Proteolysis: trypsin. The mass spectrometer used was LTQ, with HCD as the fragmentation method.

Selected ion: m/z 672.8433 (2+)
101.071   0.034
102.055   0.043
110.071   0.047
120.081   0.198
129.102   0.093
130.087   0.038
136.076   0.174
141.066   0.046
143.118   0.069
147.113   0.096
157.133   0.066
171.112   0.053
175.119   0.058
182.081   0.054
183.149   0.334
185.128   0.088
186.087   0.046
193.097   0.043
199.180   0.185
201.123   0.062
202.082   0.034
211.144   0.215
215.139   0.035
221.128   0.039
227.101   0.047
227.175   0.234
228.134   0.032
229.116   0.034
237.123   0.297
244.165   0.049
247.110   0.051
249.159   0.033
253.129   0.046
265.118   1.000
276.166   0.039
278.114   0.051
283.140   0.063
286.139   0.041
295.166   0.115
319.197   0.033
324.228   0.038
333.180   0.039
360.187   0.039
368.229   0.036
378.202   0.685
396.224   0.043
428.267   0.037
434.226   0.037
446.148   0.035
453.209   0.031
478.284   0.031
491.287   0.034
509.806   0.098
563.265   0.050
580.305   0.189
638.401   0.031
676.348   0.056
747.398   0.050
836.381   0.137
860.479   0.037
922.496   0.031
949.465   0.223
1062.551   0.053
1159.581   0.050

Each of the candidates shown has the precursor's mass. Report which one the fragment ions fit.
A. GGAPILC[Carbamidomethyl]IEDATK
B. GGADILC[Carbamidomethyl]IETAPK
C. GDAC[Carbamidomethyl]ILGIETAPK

Option: A; peptide: GGAPILC[Carbamidomethyl]IEDATK. Count of matched b and y ions: 12 for A, 5 for B and 2 for C.

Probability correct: 99%
Fragment assignments:
- 949.465: y8
- 580.305: y10++
- 836.381: y7
- 147.113: y1
- 129.102: y1-H2O
- 283.140: b4
- 676.348: y6
- 1062.551: y9
- 563.265: y5
- 186.087: b3
- 102.055: E immonium
- 396.224: b5
- 130.087: y1-NH3
- 434.226: y4
- 368.229: a5
- 319.197: y3